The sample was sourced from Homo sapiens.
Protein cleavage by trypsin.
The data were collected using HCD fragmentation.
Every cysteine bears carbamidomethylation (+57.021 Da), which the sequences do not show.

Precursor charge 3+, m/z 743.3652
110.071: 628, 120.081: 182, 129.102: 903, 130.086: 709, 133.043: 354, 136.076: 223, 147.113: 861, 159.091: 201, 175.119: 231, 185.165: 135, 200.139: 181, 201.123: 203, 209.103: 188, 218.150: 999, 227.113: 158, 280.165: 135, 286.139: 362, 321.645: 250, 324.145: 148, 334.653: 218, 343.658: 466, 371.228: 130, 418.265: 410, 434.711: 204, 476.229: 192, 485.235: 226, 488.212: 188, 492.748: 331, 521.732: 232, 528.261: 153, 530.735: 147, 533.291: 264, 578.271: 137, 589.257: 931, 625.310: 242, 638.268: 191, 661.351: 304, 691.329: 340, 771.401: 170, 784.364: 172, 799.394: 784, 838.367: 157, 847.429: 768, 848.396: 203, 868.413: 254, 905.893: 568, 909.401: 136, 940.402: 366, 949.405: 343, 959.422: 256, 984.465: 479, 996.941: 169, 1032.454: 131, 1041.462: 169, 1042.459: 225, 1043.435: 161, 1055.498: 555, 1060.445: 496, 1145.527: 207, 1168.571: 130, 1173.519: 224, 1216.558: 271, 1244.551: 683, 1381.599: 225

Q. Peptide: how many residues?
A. Residues: 19.

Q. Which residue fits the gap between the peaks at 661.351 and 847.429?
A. Observed difference: 186.078. Matching residue: tryptophan (W). Residue mass: 186.079.

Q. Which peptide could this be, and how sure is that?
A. SRDETPLCTIAHWQDSLAK (very strong)

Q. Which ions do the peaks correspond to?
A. y2 (218.15) | b5 (589.26) | y1-H2O (129.10) | y1 (147.11) | b7 (799.39) | y7 (847.43) | y1-NH3 (130.09) | immonium H (110.07) | y17-NH3(2+) (984.47) | b6(2+) (343.66) | y4 (418.27) | immonium C(cam) (133.04) | b12(2+) (691.33) | y8(2+) (492.75) | y6 (661.35) | y5 (533.29) | b8 (959.42) | b9-H2O(2+) (521.73) | b9-H2O (1042.46) | b6-H2O(2+) (334.65) | y2-NH3 (201.12) | b14(2+) (848.40) | immonium W (159.09) | internal AH (209.10) | b4 (488.21) | y2-H2O (200.14) | b13(2+) (784.36) | a7 (771.40) | b9-NH3 (1043.44) | b2-NH3 (227.11) | y9(2+) (528.26) | internal HW (324.15) | b9(2+) (530.74) | b10-H2O(2+) (578.27)